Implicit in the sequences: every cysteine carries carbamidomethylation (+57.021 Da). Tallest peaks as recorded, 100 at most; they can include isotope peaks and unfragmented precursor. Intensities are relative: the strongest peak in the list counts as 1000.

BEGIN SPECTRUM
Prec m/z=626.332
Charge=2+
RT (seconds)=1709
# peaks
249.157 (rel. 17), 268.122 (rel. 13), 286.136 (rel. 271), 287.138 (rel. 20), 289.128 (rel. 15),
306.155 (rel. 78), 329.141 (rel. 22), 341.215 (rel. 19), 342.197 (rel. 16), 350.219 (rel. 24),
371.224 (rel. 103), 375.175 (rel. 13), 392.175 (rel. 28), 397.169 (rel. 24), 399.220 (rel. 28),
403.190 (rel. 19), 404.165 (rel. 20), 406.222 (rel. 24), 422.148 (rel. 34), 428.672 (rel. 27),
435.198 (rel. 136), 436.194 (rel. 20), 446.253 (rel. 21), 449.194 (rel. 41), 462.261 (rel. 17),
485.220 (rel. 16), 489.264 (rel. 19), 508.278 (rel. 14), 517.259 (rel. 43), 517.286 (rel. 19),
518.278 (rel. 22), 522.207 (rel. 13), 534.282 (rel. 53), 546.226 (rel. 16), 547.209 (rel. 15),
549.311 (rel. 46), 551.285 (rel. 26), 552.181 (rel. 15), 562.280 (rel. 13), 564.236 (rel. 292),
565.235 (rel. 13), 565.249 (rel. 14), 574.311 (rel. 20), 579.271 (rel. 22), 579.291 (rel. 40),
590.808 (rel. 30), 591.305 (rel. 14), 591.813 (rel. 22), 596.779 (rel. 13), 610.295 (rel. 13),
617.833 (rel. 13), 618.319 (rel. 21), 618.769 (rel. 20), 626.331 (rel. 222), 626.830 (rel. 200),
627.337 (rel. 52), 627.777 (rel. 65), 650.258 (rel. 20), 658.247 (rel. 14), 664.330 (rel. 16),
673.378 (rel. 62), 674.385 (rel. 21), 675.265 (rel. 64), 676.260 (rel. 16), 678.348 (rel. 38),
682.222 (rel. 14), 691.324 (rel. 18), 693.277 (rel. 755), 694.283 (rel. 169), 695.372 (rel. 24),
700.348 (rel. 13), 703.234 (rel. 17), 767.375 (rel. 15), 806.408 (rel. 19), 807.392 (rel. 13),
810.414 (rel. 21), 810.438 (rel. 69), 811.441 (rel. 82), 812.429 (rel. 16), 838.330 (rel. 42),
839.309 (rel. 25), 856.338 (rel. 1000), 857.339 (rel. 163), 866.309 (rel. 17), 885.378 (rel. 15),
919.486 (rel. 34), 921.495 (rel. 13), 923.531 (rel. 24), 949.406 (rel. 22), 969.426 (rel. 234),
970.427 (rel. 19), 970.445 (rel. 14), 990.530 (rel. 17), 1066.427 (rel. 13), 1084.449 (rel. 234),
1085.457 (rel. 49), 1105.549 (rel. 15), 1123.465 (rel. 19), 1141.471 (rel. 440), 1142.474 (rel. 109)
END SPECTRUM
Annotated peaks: 446.25 is y(4), 574.31 is y(5), 673.38 is y(6), 810.44 is y(7), 923.53 is y(8), 462.26 is y(8)(2+), 590.81 is y(10)(2+), 329.14 is b(3), 579.29 is b(5), 678.35 is b(6), 806.41 is b(7), 919.49 is b(8), 990.53 is b(9), 1105.55 is b(10), 517.29 is y(9)-18(2+), 551.29 is a(5), 626.33 is precursor(2+), 591.31 is y(10)(2+) 13C, 626.83 is precursor(2+) 13C, 627.34 is precursor(2+) 13C2, 674.39 is y(6) 13C
Interpretation: AEQLHVQLADK
Conf.: 0.90
Other possibilities: none in contention
Modifications: none
Elemental formula: C54H90N16O18
Calculated mass: 1250.6619 Da
Explained intensity: 15%
Cleavage: one end was not made by the enzyme

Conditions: Sample conditions: organism: Macaca fascicularis; material: sperm. Protein cleavage by trypsin. MS used: timsTOF Pro.